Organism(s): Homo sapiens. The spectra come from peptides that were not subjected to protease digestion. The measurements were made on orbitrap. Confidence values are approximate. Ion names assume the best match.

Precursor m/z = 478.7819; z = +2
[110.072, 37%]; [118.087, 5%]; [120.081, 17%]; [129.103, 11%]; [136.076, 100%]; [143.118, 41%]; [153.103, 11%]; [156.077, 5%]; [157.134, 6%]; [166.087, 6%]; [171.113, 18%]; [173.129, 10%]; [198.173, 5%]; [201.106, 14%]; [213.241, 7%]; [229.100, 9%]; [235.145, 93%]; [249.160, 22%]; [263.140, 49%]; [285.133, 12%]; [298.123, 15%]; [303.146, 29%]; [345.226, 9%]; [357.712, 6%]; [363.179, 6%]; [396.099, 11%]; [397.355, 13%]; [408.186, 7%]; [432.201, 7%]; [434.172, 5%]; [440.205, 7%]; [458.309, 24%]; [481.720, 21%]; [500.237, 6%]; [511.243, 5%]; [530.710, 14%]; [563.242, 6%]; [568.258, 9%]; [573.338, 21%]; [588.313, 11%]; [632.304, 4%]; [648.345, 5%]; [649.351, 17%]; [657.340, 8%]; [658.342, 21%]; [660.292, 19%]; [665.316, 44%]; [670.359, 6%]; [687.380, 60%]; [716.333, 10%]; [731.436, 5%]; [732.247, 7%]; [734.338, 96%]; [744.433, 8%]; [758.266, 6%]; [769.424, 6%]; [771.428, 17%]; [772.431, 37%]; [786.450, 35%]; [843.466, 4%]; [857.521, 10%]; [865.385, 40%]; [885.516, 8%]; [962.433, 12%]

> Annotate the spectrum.
118.087 [y1], 143.118 [a2], 153.103 [b2-H2O], 171.113 [b2], 345.226 [y3], 458.309 [y4], 573.338 [y5], 670.359 [y6-NH3], 687.380 [y6], 769.424 [y7-NH3], 786.450 [y7]

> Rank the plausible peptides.
GLVNDLARV
Assignment confidence: 0.99
Next best: none